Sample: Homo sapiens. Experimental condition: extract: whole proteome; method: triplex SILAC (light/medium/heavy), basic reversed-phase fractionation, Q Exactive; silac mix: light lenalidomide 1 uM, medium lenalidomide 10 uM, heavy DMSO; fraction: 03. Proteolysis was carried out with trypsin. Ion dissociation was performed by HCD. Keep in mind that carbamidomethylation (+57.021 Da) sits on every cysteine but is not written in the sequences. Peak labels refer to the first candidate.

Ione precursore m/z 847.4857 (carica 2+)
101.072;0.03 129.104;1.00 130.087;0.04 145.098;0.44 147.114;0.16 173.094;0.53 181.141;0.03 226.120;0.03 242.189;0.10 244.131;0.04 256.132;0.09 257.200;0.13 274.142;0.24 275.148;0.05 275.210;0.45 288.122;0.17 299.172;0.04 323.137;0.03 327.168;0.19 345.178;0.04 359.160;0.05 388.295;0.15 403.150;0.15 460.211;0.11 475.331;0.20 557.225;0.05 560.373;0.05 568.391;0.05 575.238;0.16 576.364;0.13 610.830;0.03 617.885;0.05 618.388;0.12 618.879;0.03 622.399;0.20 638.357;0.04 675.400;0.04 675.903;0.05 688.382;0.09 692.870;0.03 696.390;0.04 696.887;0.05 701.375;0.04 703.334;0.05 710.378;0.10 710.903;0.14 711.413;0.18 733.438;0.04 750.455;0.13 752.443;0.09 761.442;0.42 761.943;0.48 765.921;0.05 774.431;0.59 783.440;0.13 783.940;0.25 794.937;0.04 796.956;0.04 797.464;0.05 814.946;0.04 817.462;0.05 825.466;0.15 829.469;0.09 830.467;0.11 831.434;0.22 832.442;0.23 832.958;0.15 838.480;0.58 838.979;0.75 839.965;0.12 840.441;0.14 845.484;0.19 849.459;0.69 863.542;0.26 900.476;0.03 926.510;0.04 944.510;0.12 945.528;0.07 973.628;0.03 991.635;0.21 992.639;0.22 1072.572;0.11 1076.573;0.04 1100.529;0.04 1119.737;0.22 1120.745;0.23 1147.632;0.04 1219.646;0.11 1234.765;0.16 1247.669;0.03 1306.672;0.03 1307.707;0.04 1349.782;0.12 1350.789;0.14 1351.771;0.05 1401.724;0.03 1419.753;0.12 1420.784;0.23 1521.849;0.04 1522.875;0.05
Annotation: {"147.114": "y1 +K", "275.210": "y2 +K", "388.295": "y3 +L", "475.331": "y4 +S", "622.399": "y5 +F", "750.455": "y6 +Q", "863.542": "y7 +L", "991.635": "y8 +K", "1119.737": "y9 +K", "560.373": "y9²⁺", "1234.765": "y10 +D", "617.885": "y10²⁺", "1349.782": "y11 +D", "675.400": "y11²⁺", "761.442": "y13²⁺ +TA", "796.956": "y14²⁺ +A", "173.094": "b2 +TA", "274.142": "b3 +T", "345.178": "b4 +A", "460.211": "b5 +D", "575.238": "b6 +D", "703.334": "b7 +K", "831.434": "b8 +K", "944.510": "b9 +L", "1072.572": "b10 +Q", "1219.646": "b11 +F", "1306.672": "b12 +S", "1419.753": "b13 +L", "710.378": "b13²⁺", "774.431": "b14²⁺ +K", "129.104": "y1-H2O", "130.087": "y1-NH3", "257.200": "y2-H2O", "733.438": "y6-NH3", "973.628": "y8-H2O", "752.443": "y13-H2O²⁺", "256.132": "b3-H2O", "327.168": "b4-H2O", "557.225": "b6-H2O", "926.510": "b9-H2O", "701.375": "b13-H2O²⁺", "765.921": "b14-NH3²⁺", "145.098": "a2", "838.480": "precursor-H2O²⁺", "838.979": "precursor-NH3²⁺", "242.189": "internal KL", "244.131": "internal DK", "288.122": "internal TAD", "359.160": "internal DDK", "403.150": "internal TADD", "101.072": "immonium Q", "675.903": "y11²⁺ iso1", "761.943": "y13²⁺ iso1", "797.464": "y14²⁺ iso1", "832.442": "b8 iso1", "992.639": "y8 iso1", "1120.745": "y9 iso1", "1350.789": "y11 iso1"}
Likeliest peptide: TATADDKKLQFSLKK (prob. 99%)
Modified residues: none; Mass error: +9.3 ppm; Share of listed intensity explained: 73%; Cleavages seen: 14 of 14; Species: Homo sapiens; Precursor neutral mass: 1692.957 Da